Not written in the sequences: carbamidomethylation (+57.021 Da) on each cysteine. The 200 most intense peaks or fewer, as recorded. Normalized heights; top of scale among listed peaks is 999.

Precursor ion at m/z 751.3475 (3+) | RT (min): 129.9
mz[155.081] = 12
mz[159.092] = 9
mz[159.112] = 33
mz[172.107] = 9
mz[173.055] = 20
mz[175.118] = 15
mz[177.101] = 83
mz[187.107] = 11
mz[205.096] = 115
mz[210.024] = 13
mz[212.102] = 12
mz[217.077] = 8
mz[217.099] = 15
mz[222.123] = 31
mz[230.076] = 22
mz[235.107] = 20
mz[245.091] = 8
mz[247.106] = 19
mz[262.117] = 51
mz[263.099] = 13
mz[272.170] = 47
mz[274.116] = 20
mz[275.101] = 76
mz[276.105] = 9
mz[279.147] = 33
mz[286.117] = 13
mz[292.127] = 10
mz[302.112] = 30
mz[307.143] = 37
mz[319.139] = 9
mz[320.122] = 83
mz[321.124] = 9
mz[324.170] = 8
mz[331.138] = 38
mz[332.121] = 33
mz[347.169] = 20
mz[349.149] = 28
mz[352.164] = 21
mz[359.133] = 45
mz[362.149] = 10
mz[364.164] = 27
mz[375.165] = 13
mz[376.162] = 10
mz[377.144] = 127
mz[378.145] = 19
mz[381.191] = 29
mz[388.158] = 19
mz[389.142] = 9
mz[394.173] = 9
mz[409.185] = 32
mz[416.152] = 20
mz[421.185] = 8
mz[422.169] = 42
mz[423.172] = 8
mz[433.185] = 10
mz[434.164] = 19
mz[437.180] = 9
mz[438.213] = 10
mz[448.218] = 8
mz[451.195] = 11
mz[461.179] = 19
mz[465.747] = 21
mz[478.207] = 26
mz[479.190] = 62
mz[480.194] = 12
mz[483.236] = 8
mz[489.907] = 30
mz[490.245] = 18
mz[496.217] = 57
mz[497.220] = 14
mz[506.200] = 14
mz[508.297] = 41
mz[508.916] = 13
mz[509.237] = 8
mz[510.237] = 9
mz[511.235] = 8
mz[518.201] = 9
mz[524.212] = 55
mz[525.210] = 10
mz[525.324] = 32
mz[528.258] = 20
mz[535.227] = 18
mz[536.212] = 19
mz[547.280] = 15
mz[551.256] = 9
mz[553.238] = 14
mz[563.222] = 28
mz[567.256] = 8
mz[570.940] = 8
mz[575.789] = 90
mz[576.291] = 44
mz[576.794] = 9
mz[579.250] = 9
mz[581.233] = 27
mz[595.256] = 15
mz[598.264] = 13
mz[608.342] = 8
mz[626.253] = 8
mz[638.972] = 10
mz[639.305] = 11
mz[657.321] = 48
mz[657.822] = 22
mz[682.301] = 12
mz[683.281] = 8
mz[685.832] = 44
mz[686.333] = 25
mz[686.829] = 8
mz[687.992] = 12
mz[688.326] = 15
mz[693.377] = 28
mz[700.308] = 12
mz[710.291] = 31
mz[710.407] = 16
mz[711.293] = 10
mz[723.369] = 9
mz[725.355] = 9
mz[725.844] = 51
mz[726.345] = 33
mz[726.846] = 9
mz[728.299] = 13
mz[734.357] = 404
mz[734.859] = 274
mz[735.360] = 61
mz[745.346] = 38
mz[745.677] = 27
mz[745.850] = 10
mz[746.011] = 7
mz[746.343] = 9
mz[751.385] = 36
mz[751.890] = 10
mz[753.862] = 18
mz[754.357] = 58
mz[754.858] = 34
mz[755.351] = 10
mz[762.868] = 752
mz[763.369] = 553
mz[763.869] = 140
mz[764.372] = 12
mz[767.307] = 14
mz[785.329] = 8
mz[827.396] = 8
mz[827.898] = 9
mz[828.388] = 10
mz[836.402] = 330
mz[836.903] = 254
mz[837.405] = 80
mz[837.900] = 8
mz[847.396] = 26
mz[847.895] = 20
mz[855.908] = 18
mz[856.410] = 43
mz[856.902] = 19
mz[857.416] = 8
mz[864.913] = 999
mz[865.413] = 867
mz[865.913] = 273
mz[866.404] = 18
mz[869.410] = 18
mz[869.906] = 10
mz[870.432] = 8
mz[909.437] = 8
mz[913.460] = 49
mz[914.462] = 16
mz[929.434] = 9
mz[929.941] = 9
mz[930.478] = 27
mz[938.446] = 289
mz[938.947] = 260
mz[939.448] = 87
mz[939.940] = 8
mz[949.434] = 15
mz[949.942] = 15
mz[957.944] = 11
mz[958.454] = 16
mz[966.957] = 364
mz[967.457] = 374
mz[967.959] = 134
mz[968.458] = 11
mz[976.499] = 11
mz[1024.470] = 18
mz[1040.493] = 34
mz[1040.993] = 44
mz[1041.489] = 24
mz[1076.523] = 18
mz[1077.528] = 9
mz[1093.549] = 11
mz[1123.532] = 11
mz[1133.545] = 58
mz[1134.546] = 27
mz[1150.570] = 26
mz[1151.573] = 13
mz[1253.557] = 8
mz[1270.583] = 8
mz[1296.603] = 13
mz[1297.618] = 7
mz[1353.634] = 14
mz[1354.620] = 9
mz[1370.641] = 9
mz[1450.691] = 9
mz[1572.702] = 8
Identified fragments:
ion	m/z
y1	175.118
y2	272.170
y4	525.324
y6	710.407
y8	930.478
y8++	465.747
y9	1093.549
y9++	547.280
y10	1150.570
y10++	575.789
y11++	657.321
y12++	685.832
y13++	734.357
y14++	762.868
y15++	836.402
y16++	864.913
y17++	938.446
y18++	966.957
y19++	1040.493
b2	173.055
b3	320.122
b4	377.144
b5	524.212
b6	581.233
b7	728.299
b8	785.329
y4-NH3	508.297
y6-NH3	693.377
y8-NH3	913.460
y9-NH3	1076.523
y10-NH3	1133.545
y11-NH3	1296.603
y12-NH3	1353.634
y13-NH3	1450.691
y13-NH3++	725.844
y14-NH3++	754.357
b3-H2O	302.112
b4-H2O	359.133
b5-H2O	506.200
b6-H2O	563.222
b7-H2O	710.291
b8-H2O	767.307
a3	292.127
a4	349.149
a5	496.217
a6	553.238
a7	700.308
precursor-H2O+++	745.346
GP internal	155.081
FG-CO internal	177.101
FG internal	205.096
GPG internal	212.102
GFG internal	262.117
FGF internal	352.164
GPGY internal	375.165
FGFG internal	409.185
b3 M+1	321.124
b4 M+1	378.145
a5 M+1	497.220
y10++ M+1	576.291
y10++ M+2	576.794
y11++ M+1	657.822
y12++ M+1	686.333
y12++ M+2	686.829
b7-H2O M+1	711.293
y13-NH3++ M+1	726.345
y13-NH3++ M+2	726.846
y13++ M+1	734.859
y13++ M+2	735.360
precursor-H2O+++ M+1	745.677
precursor-H2O+++ M+2	746.011
precursor-H2O+++ M+3	746.343
y14-NH3++ M+1	754.858
y14++ M+1	763.369
y14++ M+2	763.869
y14++ M+3	764.372
y15++ M+1	836.903
y15++ M+2	837.405
y15++ M+3	837.900
y16++ M+1	865.413
y16++ M+2	865.913
y8-NH3 M+1	914.462
y17++ M+1	938.947
y17++ M+2	939.448
y18++ M+1	967.457
y18++ M+2	967.959
y18++ M+3	968.458
y19++ M+1	1040.993
y19++ M+2	1041.489
y9-NH3 M+1	1077.528
y10-NH3 M+1	1134.546
y10 M+1	1151.573
Proposed peptide: GDFGFGFGPGYGYGYGQPRPR, probability 0.99
Mass error: -1.3 ppm | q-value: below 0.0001 | Protein's organism: Drosophila melanogaster | Precursor neutral mass: 2251.021 Da

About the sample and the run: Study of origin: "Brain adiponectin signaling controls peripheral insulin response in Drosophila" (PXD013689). The sample was taken from Drosophila melanogaster. The sample: material: whole larvae lysate; extract: anti-Myc immunoprecipitation. The protease here was trypsin. MS instrument: Q Exactive.